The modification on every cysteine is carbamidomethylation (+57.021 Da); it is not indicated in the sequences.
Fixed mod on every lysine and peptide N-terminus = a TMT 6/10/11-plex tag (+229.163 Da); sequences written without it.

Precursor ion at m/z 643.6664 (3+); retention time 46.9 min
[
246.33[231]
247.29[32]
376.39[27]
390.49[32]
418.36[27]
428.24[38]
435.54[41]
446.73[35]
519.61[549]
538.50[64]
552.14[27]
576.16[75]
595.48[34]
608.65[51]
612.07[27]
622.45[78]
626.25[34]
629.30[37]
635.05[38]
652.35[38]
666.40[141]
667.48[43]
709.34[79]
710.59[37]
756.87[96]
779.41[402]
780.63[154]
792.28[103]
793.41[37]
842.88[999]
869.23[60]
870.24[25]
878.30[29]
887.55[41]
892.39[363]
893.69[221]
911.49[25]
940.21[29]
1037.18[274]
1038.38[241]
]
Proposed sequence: TTYALLPACGPHGDAR - 0.99
Precursor mass error: -0.2 ppm | Backbone bonds with an ion: 9 of 15 | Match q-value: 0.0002 | Observed mass: 1927.977 Da
Annotation:
| m/z | ion |
|---|---|
| 842.88 | b14++ |
| 519.61 | y10++ |
| 779.41 | b5 |
| 892.39 | b6 |
| 1037.18 | y10 |
| 246.33 | y2 |
| 666.40 | b4 |
| 756.87 | b12++ |
| 709.34 | y7 |
| 667.48 | b4 M+1 |
| 652.35 | y6 |
| 595.48 | b3 |
| 940.21 | y9 |
| 418.36 | y4 |

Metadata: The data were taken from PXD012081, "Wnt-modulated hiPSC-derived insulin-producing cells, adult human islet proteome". Species of origin: Homo sapiens. Sample conditions: run type: fraction series; material: hiPSC-derived pancreatic endocrine cells and adult pancreatic islets (mixed in TMT pool); extract: basic pH reversed-phase peptide fraction. Protein cleavage by trypsin. Fragmentation: CID; instrument: Orbitrap Fusion. The fragment scans are low resolution (about ±0.5 m/z).